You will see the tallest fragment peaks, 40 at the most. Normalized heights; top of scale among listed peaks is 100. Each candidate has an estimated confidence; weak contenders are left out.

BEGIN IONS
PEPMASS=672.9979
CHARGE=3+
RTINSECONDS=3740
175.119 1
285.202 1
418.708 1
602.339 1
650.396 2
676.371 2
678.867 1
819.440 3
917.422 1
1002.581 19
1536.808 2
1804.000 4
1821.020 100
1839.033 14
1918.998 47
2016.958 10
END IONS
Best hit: RKPT[Phospho]VS[Phospho]ADGRLPFSVAR [highly likely]
Mods: phosphorylation on T4 and phosphorylation on S6 | Calculated monoisotopic mass: 2015.9707 Da | Backbone bonds with an ion: 4 of 16 | Residues whose order the peaks leave open: R1-K2, P3-D8, G9-L11, P12-A16
Ions assigned:
| m/z | ion |
|---|---|
| 175.119 | y1 |
| 285.202 | b2 |
| 676.371 | y6 |
| 678.867 | y13-98(2+) |
| 917.422 | b8-98 |
| 1002.581 | y9 |

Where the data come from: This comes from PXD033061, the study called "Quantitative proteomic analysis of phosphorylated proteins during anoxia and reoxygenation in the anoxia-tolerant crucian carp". Material from Carassius carassius was analysed. Sample conditions: material: brain; extract: phosphopeptides (TiO2 enrichment). Enzyme used for proteolysis: trypsin. Spectrometer: Q Exactive.